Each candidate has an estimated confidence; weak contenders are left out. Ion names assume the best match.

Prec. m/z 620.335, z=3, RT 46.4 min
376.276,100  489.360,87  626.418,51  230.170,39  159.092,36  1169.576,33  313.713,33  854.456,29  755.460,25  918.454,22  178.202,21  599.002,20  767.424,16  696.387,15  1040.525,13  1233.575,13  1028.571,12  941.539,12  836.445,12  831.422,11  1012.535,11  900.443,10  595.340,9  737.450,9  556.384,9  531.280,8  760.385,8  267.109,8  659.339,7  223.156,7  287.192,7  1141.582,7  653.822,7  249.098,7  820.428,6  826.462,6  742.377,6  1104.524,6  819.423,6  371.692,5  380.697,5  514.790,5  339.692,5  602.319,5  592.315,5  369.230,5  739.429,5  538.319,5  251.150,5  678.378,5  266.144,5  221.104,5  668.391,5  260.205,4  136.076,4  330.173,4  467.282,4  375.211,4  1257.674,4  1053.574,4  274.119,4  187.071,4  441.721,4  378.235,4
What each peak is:
- 376.28: y1
- 489.36: y2
- 626.42: y3
- 313.71: y3²⁺
- 755.46: y4
- 378.24: y4²⁺
- 941.54: y5
- 1028.57: y6
- 514.79: y6²⁺
- 1257.67: y9
- 287.19: b1
- 531.28: b3
- 602.32: b4
- 659.34: b5
- 760.39: b6
- 831.42: b7
- 918.45: b8
- 1233.58: b10
- 737.45: y4-H2O
- 369.23: y4-H2O²⁺
- 592.32: y8-NH3²⁺
- 467.28: b3-CH4SO
- 538.32: b4-CH4SO
- 595.34: b5-CH4SO
- 696.39: b6-CH4SO
- 767.42: b7-CH4SO
- 854.46: b8-CH4SO
- 900.44: b8-H2O
- 1169.58: b10-CH4SO
- 599.00: prec-CH4SO³⁺
- 223.16: HI-CO internal
- 249.10: EH-H2O internal
- 251.15: HI internal
- 267.11: EH internal
- 274.12: SW internal
- 159.09: immonium W
- 230.17: intact tag
Peptide: (tmt)-GPM(ox)AGTASWEHIK(tmt)
Estimated confidence: 0.99
Modifications: a TMT 6/10/11-plex tag on the N-terminus, oxidation on M3 and a TMT 6/10/11-plex tag on K13
Calculated mass: 1857.9813 Da
Matched intensity: 79%
Bonds covered: 11 of 12
Species: Mus musculus
Precursor neutral mass: 1857.983 Da
Stretches of unproven order: P2-M3

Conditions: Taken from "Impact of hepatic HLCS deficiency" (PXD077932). Taxonomy: Mus musculus. Conditions of this sample: run type: fraction series; material: liver; genotype: Hlcs floxed; time: 24 h fasted; tmt mix: eGFP-injected control and iCre-injected Hlcs liver knockout; fraction: 3. Digestion of the proteins employed trypsin. Tandem mass spectra were obtained on Orbitrap Fusion Lumos by means of HCD fragmentation.